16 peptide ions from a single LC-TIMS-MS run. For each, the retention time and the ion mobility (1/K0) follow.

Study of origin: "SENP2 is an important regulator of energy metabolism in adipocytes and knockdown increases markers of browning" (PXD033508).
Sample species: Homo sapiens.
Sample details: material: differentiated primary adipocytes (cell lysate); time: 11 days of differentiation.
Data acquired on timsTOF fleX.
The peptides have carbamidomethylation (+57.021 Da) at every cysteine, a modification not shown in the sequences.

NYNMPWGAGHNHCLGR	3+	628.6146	22.3	0.828
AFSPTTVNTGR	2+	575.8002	10.6	0.854
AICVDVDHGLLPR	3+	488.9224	35.8	0.818
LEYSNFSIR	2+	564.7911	33.8	0.868
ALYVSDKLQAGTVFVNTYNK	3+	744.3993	43.3	1.001
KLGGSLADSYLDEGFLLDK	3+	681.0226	57.7	0.836
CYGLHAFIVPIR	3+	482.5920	47.1	0.876
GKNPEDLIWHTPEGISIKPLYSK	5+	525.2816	47.1	0.842
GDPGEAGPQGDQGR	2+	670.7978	4.4	0.855
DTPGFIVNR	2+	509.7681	23.3	0.811
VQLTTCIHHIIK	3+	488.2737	23.3	0.744
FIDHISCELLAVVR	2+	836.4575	59.5	1.108
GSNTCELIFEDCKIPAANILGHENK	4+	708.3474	48.1	0.930
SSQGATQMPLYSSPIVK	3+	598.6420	35.1	0.849
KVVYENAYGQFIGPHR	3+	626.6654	26.5	0.859
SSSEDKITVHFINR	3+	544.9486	20.6	0.809